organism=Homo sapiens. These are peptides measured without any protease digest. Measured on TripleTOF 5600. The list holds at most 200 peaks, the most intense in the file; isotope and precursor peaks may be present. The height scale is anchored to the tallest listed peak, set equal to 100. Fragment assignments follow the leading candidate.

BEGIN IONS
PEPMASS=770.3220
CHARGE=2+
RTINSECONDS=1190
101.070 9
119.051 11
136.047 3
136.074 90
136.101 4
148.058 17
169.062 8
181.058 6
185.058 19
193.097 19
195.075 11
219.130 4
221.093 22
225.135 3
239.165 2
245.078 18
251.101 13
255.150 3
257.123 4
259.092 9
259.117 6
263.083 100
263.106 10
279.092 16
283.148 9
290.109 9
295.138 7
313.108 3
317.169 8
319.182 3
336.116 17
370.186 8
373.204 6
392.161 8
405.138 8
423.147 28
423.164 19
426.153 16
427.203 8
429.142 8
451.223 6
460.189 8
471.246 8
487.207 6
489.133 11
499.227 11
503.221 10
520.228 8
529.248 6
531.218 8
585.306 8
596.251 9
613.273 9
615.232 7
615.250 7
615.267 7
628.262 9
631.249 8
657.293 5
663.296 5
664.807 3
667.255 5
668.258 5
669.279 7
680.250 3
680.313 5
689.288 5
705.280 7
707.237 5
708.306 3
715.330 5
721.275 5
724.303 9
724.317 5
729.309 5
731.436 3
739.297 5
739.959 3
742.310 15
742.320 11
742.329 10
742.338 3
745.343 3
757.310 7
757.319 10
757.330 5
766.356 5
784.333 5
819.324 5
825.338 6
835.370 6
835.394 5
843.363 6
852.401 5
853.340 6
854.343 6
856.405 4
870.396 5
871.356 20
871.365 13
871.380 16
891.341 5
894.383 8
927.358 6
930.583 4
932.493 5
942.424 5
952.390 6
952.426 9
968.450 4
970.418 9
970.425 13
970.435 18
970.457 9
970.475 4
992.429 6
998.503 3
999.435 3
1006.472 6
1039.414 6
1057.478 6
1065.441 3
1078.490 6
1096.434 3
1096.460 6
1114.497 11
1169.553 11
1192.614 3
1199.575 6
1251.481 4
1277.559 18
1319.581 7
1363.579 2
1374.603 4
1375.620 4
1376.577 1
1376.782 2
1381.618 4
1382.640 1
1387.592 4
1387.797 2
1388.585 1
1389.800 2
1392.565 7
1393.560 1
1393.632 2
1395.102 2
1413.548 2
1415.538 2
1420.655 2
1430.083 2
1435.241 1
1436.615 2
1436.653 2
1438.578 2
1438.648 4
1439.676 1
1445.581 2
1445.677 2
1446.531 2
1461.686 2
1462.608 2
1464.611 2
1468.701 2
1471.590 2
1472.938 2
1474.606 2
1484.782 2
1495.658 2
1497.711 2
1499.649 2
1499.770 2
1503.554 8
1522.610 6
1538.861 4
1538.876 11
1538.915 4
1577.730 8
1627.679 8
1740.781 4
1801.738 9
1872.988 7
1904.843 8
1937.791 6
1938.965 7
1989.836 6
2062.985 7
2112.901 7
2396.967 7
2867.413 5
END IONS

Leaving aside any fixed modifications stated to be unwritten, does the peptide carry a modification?
No.

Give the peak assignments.
148.058: y1 +E | 263.083: y2 +D | 426.153: y3 +Y | 669.279: y6 +VSG | 927.358: y8 +EE | 283.148: b3 +NPA | 370.186: b4 +S | 427.203: b5 +G | 613.273: b6 +W | 742.320: b7 +E | 871.356: b8 +E | 970.425: b9 +V | 1057.478: b10 +S | 1114.497: b11 +G | 1277.559: b12 +Y | 1392.565: b13 +D | 245.078: y2-H2O | 195.075: b2-NH3 | 596.251: b6-NH3 | 724.303: b7-H2O | 853.340: b8-H2O | 854.343: b8-NH3 | 952.426: b9-H2O | 1039.414: b10-H2O | 1096.460: b11-H2O | 1374.603: b13-H2O | 255.150: a3 | 843.363: a8 | 942.424: a9 | 336.116: int. GYD | 423.147: int. SGYD | 460.189: int. SGWE | 499.227: int. PASGW | 136.074: immonium Y | 1375.620: b13-H2O 13C | 1393.560: b13 13C

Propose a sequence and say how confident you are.
NPASGWEEVSGYDE
Estimated probability: 98%